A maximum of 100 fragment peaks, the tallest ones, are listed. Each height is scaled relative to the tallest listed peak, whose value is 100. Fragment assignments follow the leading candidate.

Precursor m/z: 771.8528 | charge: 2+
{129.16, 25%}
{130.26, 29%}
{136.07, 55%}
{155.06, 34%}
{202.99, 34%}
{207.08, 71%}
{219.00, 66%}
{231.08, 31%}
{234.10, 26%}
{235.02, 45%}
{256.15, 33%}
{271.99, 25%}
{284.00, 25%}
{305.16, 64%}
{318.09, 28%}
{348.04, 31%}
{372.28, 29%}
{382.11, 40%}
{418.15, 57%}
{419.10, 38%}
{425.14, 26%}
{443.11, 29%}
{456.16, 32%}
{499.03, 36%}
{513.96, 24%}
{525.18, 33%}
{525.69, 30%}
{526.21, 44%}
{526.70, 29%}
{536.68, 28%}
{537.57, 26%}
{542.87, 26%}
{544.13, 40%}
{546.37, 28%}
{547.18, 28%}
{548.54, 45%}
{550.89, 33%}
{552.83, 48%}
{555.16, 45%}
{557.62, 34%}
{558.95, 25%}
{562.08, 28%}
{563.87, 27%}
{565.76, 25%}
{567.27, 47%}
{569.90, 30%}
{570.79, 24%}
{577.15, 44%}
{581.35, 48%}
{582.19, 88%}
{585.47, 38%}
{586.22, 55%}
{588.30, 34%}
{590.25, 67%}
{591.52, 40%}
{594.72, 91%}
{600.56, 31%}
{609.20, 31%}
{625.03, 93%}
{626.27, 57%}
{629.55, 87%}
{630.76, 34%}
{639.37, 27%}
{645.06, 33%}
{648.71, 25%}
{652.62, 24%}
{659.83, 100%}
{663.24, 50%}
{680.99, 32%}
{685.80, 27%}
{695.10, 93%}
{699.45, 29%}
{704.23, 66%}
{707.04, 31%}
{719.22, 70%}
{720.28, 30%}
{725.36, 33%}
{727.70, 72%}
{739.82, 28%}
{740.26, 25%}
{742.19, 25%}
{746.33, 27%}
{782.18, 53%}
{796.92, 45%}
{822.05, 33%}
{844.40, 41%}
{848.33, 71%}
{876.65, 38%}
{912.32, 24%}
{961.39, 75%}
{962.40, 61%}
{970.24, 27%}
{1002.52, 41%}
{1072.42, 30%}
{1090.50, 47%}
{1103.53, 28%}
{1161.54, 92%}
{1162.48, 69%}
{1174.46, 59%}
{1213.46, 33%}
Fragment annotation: 695.10 = b6; 1161.54 = y11; 582.19 = b5; 961.39 = y9; 848.33 = y8; 207.08 = a2; 719.22 = y7; 1162.48 = y11 isotope; 590.25 = y6; 305.16 = y3; 418.15 = y4; 581.35 = y11++; 1090.50 = y10; 235.02 = b2; 382.11 = b3; 720.28 = y7 isotope; 536.68 = y10-H2O++; 425.14 = a4
Peptide candidates:
1) YAM[Oxidation]AELEEGDISAK 99%
Modified residues: oxidation on M3
Calculated monoisotopic mass: 1541.6919 Da
Share of listed intensity explained: 26%
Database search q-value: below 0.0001
Organism: Trichodesmium erythraeum
Order taken from the database: Y1-A2, G9-D10, S12-K14

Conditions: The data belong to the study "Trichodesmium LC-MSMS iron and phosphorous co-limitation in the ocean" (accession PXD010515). The biological material was derived from Trichodesmium erythraeum IMS101. Recorded for this sample: strain: IMS101. Protein cleavage by trypsin. Data acquired on Orbitrap Fusion. MS2 resolution: low (0.5 m/z tolerance).